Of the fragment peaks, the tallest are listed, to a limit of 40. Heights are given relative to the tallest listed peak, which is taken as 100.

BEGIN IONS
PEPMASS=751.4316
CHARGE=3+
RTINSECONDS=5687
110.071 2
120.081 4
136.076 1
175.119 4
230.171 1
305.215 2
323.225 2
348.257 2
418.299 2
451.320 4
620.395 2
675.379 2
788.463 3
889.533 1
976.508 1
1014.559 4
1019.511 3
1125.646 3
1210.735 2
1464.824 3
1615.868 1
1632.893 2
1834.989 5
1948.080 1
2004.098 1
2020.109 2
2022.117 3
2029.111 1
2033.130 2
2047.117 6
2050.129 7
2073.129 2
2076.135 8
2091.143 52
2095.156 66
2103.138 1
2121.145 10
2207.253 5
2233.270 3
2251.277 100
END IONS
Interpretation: not identified

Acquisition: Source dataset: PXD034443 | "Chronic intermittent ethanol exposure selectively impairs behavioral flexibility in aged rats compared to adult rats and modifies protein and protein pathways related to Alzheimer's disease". Source organism: Rattus norvegicus. Recorded for this sample: material: hippocampus; time: aged (70 weeks old at start); tmt mix: ethanol gavage and water gavage rats; fraction: 13. Cleavage enzyme: trypsin. The experiment used Q Exactive HF as its mass spectrometer.